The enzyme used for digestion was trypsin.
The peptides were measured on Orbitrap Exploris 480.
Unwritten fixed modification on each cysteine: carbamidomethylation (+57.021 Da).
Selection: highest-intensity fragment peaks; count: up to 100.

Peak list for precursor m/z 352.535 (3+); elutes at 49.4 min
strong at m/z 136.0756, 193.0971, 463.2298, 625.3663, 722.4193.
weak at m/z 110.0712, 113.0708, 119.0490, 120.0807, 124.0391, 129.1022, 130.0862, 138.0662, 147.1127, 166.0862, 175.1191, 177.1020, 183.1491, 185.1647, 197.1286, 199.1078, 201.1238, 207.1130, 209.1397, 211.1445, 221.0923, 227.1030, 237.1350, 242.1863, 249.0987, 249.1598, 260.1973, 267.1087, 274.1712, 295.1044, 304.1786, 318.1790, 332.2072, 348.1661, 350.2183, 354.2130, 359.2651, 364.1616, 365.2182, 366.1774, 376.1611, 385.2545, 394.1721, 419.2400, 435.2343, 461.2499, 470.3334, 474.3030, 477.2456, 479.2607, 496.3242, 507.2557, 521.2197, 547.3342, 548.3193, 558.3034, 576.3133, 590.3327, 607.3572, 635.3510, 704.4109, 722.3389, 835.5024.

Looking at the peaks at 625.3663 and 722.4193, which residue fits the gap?
The difference is 97.0530, which corresponds to proline (P), residue mass 97.0528.

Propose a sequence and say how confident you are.
GYLPEHVIK (firm, 99%)

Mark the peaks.
110.07 (imm(H)); 129.10 (y1-H2O+); 130.09 (y1-NH3+); 136.08 (imm(Y)); 147.11 (y1+); 183.15 (int(LP-CO)); 193.10 (a2+); 199.11 (int(PE-CO)); 209.14 (int(HV-CO)); 211.14 (int(LP)); 221.09 (b2+); 227.10 (int(PE)); 237.14 (int(HV)); 242.19 (y2-H2O+); 249.10 (int(EH-H2O)); 260.20 (y2+); 267.11 (int(EH)); 304.18 (y5-H2O++); 348.17 (int(EHV-H2O)); 350.22 (int(HVI)); 359.27 (y3+); 364.16 (int(PEH)); 366.18 (int(EHV)); 463.23 (int(PEHV)); 477.25 (int(LPEH)); 479.26 (int(EHVI)); 496.32 (y4+); 576.31 (int(PEHVI)); 607.36 (y5-H2O+); 625.37 (y5+); 704.41 (y6-H2O+); 722.42 (y6+); 835.50 (y7+)